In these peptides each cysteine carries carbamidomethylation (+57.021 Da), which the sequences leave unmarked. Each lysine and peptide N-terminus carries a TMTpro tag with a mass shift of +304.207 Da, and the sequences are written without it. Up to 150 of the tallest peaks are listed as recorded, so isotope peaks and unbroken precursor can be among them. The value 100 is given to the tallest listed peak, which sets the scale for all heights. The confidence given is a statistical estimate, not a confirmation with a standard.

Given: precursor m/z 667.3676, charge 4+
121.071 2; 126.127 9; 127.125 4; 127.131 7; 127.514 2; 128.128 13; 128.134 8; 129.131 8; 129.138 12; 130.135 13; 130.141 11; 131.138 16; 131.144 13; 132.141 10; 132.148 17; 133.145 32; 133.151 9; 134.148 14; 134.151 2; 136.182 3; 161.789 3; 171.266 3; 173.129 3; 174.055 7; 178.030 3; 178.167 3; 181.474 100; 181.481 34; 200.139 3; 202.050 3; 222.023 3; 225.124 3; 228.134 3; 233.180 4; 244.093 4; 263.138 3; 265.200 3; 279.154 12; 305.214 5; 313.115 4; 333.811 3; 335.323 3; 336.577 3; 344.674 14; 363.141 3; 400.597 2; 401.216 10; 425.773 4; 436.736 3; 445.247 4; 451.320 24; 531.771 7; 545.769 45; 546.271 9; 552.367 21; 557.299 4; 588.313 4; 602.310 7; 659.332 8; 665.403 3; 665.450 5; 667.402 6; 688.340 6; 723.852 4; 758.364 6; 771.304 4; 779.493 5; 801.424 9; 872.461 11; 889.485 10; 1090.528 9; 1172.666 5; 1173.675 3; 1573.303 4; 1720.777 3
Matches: {"HDMLAW[Dioxidation]INESLQLNLTK": "good"}
Modifications: dioxidation on W6
Elemental formula: C106[13C]14H194N26[15N]4O35S
Calculated mass: 2665.4395 Da
Explained intensity: 64%
Bonds covered: 12 of 16
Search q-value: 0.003
Peak labels:
451.320,y1
552.367,y2
665.450,y3
779.493,y4
557.299,b2
279.154,b2^2
688.340,b3
344.674,b3^2
801.424,b4
401.216,b4^2
872.461,b5
436.736,b5^2
1090.528,b6
545.769,b6^2
602.310,b7^2
659.332,b8^2
723.852,b9^2
889.485,y12-NH3^2
758.364,b10-H2O^2
200.139,internal IN-CO
228.134,internal IN
244.093,internal NE
305.214,cleaved tag
126.127,reporter ion
127.125,reporter ion
127.131,reporter ion
128.128,reporter ion
128.134,reporter ion
129.131,reporter ion
129.138,reporter ion
130.135,reporter ion
130.141,reporter ion
131.138,reporter ion
131.144,reporter ion
132.141,reporter ion
132.148,reporter ion
133.145,reporter ion
133.151,reporter ion
134.148,reporter ion
134.151,reporter ion
546.271,b6^2+i

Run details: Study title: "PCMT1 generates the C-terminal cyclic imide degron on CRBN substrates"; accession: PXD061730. The study's record names Homo sapiens and Mus musculus. Sample details: run type: fraction series; material: hippocampus; tmt channels: wild type and Crbn knockout mice (4 each); fraction: 14. Proteins were digested with trypsin. Mass spectrometer Orbitrap Eclipse, fragmentation HCD.